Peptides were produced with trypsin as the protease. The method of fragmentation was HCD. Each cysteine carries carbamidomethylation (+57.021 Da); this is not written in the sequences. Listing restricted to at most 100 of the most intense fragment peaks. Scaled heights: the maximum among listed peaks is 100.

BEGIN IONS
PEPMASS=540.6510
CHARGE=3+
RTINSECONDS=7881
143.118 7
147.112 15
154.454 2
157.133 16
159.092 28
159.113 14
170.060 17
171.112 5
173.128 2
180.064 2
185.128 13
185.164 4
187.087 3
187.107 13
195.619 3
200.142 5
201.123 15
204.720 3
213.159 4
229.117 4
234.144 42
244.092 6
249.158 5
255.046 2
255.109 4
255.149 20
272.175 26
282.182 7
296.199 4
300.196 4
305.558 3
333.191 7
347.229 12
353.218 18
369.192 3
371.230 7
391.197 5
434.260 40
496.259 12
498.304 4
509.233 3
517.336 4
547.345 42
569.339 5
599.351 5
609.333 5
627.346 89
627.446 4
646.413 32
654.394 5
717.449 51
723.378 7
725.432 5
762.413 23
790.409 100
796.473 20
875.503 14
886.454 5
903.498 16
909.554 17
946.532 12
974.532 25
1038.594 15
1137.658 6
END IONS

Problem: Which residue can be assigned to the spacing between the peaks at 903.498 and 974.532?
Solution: The gap amounts to 71.034; the matching residue is alanine (A) at residue mass 71.037.

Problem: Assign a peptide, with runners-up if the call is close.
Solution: DRILEYLAVLSISK
Confidence: 0.99

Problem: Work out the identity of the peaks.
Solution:
143.118	int. AV-CO
147.112	y1
157.133	int. LA-CO
171.112	int. AV
173.128	int. LS-CO
185.128	int. LA
185.164	int. VL-CO
201.123	int. LS
213.159	int. VL
234.144	y2
255.109	b2-NH3
347.229	y3
371.230	int. AVLS
434.260	y4
498.304	b4
547.345	y5
599.351	a5
609.333	b5-H2O
627.346	b5
646.413	y6
717.449	y7
762.413	a6
790.409	b6
875.503	a7
903.498	b7
946.532	a8
974.532	b8